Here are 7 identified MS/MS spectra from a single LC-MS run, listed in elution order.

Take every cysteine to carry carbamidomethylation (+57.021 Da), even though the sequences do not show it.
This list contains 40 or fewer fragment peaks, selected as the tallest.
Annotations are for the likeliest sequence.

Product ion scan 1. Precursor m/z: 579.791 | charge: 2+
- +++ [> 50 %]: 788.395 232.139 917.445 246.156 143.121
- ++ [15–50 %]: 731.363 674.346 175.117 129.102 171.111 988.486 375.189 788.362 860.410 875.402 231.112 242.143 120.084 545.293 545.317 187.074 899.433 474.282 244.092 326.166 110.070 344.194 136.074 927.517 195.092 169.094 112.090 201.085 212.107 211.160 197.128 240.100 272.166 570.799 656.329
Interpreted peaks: {"y1 +R": 175.117, "y2 +A": 246.156, "y6": 674.346, "y7 +G": 731.363, "y8 +G": 788.395, "y9 +E": 917.445, "y10 +A": 988.486, "b2 +GL": 171.111, "y6-H2O": 656.329, "y9-H2O": 899.433, "a2": 143.121, "AE internal": 201.085, "EGG internal": 244.092}
Best candidate: GLAEGGEAVEAR (0.99)
Modifications: none
Formula: C47H79N15O19
Intensity explained: 43%
Bonds covered: 7 of 11
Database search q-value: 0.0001

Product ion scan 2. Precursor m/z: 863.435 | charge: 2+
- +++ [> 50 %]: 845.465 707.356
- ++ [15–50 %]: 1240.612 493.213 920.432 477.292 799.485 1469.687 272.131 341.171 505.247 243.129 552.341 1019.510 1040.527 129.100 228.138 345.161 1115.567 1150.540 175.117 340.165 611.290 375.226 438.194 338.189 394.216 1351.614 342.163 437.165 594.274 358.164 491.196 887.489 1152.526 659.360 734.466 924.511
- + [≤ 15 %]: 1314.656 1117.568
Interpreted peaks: {"y6": 594.274, "y7 +L": 707.356, "y10 +SFV": 1040.527, "y12 +AE": 1240.612, "y14 +TQ": 1469.687, "b8": 920.432, "b9 +V": 1019.510, "y11-NH3": 1152.526, "y13-NH3": 1351.614, "b10-NH3": 1115.567}
Best candidate: KQTQAESFVLTSSDGK (0.90)
Modifications: none
Formula: C73H120N20O28
Intensity explained: 28%
Bonds covered: 6 of 15
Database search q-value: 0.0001

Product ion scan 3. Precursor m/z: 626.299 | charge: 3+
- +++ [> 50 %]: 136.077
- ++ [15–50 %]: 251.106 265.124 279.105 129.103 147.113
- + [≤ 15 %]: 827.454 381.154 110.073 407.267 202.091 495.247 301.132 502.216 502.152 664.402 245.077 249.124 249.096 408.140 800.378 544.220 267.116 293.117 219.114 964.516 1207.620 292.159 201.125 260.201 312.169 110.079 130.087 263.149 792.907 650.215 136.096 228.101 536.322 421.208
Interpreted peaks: {"y1 +K": 147.113, "y2 +L": 260.201, "y3 +F": 407.267, "y5 +KE": 664.402, "y6 +Y": 827.454, "y7 +H": 964.516, "y9 +DQ": 1207.620, "b2 +YE": 293.117, "b3 +D": 408.140, "y1-H2O": 129.103, "y1-NH3": 130.087, "ED internal": 245.077, "HY internal": 301.132, "DQH internal": 381.154, "YKE internal": 421.208, "DQHY internal": 544.220, "H immonium": 110.073, "Y immonium": 136.077}
Best candidate: YEDYVDQHYKEFLK (0.99)
Modifications: none
Formula: C88H121N19O27
Intensity explained: 55%
Bonds covered: 9 of 13
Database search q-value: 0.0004

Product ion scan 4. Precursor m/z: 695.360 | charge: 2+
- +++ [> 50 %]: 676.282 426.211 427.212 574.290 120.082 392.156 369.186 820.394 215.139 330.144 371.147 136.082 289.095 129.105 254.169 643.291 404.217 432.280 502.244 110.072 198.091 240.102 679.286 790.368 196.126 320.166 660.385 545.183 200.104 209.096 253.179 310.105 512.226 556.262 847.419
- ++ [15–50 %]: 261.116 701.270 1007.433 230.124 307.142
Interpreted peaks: {"y4": 432.280, "y6 +EV": 660.385, "b3 +GCA": 289.095, "b5-H2O": 512.226}
Best candidate: GCAQLAEEVATLK (0.90)
Modifications: only the fixed ones
Formula: C58H100N16O21S
Intensity explained: 9%
Bonds covered: 3 of 12
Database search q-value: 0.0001

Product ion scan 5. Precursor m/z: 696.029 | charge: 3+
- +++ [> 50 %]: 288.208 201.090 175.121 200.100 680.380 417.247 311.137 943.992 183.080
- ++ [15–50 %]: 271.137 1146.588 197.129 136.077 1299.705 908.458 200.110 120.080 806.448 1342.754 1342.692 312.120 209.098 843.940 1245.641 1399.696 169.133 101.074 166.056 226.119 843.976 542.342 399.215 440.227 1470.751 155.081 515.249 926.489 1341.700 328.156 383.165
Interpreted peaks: {"y1 +R": 175.121, "y2 +L": 288.208, "y3 +E": 417.247, "y11++": 680.380, "y14++ +AQQ": 843.940, "y15++ +E": 908.458, "y16++ +A": 943.992, "b2 +AQ": 200.100, "b3 +A": 271.137, "y4-NH3": 515.249, "y9-NH3": 1146.588, "y10-NH3": 1245.641, "y11-NH3": 1342.692, "y12-NH3": 1470.751, "b2-NH3": 183.080, "PV-CO internal": 169.133, "PV internal": 197.129, "QP internal": 226.119, "F immonium": 120.080}
Best candidate: AQAEAQQPVFNTLRDELR (0.90)
Modifications: none
Formula: C89H144N28O30
Intensity explained: 57%
Bonds covered: 7 of 17
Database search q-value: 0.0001

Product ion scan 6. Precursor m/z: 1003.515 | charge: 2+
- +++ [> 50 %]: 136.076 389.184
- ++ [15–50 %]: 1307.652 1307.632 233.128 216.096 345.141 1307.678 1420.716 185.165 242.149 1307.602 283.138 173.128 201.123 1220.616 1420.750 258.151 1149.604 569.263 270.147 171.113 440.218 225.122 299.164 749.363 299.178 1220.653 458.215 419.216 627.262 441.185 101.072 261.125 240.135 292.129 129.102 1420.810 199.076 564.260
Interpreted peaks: {"y10": 1149.604, "y11 +A": 1220.616, "y12 +S": 1307.652, "y13 +I": 1420.750, "b2 +SQ": 216.096, "b3 +E": 345.141, "b4-H2O": 440.218, "b5-NH3": 569.263, "Q immonium": 101.072}
Best candidate: SQELQISAGFQELSLAER (0.90)
Modifications: none
Formula: C86H140N24O31
Intensity explained: 23%
Bonds covered: 6 of 17
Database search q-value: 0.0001

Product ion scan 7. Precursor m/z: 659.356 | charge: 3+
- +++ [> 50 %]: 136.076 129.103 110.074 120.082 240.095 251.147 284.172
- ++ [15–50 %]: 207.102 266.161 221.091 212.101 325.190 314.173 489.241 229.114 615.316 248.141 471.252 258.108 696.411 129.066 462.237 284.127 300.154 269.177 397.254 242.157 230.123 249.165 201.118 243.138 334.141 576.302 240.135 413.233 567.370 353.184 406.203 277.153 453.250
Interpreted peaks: {"y2 +HK": 284.172, "y3 +L": 397.254, "y5 +AV": 567.370, "y6 +E": 696.411, "b2 +EQ": 258.108, "y1-H2O": 129.103, "y2-H2O": 266.161, "b2-H2O": 240.095, "b3-H2O": 353.184, "EAV internal": 300.154, "LEA internal": 314.173, "H immonium": 110.074, "Y immonium": 136.076}
Best candidate: EQLQTIYGAYLEAVLHK (0.90)
Modifications: none
Formula: C91H142N22O27
Intensity explained: 41%
Bonds covered: 5 of 16
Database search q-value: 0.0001

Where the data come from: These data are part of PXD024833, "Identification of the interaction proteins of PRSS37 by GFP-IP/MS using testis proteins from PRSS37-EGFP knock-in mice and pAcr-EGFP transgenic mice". The analysed material came from Mus musculus. The study seeks interaction partners of the testis serine protease PRSS37. GFP immunoprecipitations from testis lysates of PRSS37-EGFP knock-in heterozygous mice (three) were compared with those from pAcr-EGFP transgenic mice (three), which served as negative controls for nonspecific binding to anti-GFP beads. Testis lysates immunoprecipitated with anti-GFP mAb magnetic beads; SDS elution, TCA precipitation, reduction/alkylation, trypsin digestion; nanoLC C18 90 min gradient on TripleTOF 5600, IDA mode. Recorded for this sample: material: testis; genotype: PRSS37-EGFP knock-in heterozygous; extract: anti-GFP immunoprecipitation. The proteins were cleaved with trypsin. The data come from TripleTOF 5600.